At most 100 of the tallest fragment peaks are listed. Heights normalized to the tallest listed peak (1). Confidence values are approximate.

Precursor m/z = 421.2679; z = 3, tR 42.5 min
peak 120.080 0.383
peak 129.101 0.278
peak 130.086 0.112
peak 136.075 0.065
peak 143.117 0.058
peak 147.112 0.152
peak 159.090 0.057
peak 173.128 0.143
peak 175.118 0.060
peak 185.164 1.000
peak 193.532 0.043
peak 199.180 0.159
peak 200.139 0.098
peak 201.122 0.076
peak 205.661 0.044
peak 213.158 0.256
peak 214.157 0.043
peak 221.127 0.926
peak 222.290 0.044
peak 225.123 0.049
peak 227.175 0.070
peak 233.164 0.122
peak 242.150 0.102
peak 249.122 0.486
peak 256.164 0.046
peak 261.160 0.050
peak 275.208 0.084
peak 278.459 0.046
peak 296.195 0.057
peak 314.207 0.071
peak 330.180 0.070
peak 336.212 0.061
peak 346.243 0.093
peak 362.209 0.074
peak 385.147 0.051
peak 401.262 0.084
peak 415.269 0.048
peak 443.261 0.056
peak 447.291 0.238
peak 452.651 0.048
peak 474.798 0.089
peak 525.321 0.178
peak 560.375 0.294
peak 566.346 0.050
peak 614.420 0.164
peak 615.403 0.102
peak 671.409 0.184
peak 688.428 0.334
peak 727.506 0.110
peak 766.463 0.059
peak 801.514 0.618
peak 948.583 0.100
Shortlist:
- LVTFIQLTAKK - confident
Mods: none
Formula: C60H104N14O15
Mass error: +1.0 ppm
Matched intensity: 83%
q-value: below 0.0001
Protein's organism: Caenorhabditis elegans
Stretches of unproven order: L1-V2
Peak assignments: 185.16 = a2; 221.13 = internal-TF-CO; 801.51 = y7; 249.12 = internal-TF; 120.08 = imm. F; 688.43 = y6; 560.38 = y5; 129.10 = y1-H2O; 213.16 = b2; 447.29 = y4; 671.41 = y6-NH3; 525.32 = y9^2; 147.11 = y1; 173.13 = internal-VT-CO; 233.16 = internal-FI-CO; 130.09 = y1-NH3; 242.15 = internal-IQ; 948.58 = y8; 200.14 = internal-AK; 346.24 = y3; 474.80 = y8^2; 401.26 = y7^2; 275.21 = y2; 201.12 = internal-VT; 362.21 = internal-TFI; 314.21 = b3; 336.21 = y6-NH3^2; 296.20 = b3-H2O; 443.26 = b4-H2O; 566.35 = y10-NH3^2; 261.16 = internal-FI; 415.27 = precursor-H2O^3

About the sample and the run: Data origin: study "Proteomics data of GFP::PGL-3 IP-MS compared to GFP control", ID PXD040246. The sample is from Caenorhabditis elegans. Sample details: material: embryos; treatment: heat stress (26 °C); extract: GFP-Trap immunoprecipitation. The sample was digested using trypsin. Peptides were fragmented with HCD and the spectra were recorded on Orbitrap Exploris 480.